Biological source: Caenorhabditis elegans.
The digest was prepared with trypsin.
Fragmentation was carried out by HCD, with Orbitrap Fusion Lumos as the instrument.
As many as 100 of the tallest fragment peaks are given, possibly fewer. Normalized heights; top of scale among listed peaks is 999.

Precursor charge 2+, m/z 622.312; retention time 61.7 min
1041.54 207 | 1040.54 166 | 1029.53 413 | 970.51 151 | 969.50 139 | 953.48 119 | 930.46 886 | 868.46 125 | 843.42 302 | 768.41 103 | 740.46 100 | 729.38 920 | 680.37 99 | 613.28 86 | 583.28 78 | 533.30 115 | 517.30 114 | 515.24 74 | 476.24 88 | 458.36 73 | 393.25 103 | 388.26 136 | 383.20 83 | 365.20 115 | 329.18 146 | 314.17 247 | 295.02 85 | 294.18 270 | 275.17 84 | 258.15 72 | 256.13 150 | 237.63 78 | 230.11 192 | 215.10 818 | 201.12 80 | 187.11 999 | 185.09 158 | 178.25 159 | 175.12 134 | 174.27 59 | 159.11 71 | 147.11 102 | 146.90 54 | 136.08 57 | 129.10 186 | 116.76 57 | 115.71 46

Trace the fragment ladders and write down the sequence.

A precursor at m/z 622.312 with charge 2+ means a neutral mass of 1242.609 Da.

Beginning at water plus a proton (19.018), read the y ions from the C-terminus:
y1 147.11: +128.09 = K
y2 275.17: +128.06 = Q
y3 388.26: +113.09 = L/I
y4 517.30: +129.04 = E
y6 729.38: +212.08 = a gap, perhaps D + P
y7 843.42: +114.04 = N
y8 930.46: +87.04 = S
y9 1029.53: +99.07 = V
MH+ - last y ion: 214.09 = a gap, perhaps D + V

We read the b series from the N-terminus, starting from a proton (1.007):
b2 215.10: +214.09 = a gap, perhaps D + V
b3 314.17: +99.07 = V

These steps get as far as <214.09>VSN<212.08>ELQK, leaving the gaps open. L stands for leucine or isoleucine, which have the same mass.

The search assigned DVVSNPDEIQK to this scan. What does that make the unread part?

- DV: calculated 214.095, observed 214.09
- PD: calculated 212.080, observed 212.08
The peptide's calculated mass is 1242.609 Da.

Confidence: very high
Peak identities: 129.10 is y1-H2O+, 147.11 is y1+, 187.11 is a2+, 215.10 is b2+, 258.15 is y2-NH3+, 275.17 is y2+, 314.17 is b3+, 365.20 is y6++, 388.26 is y3+, 517.30 is y4+, 583.28 is internal PDEIQ, 729.38 is y6+, 843.42 is y7+, 930.46 is y8+, 1029.53 is y9+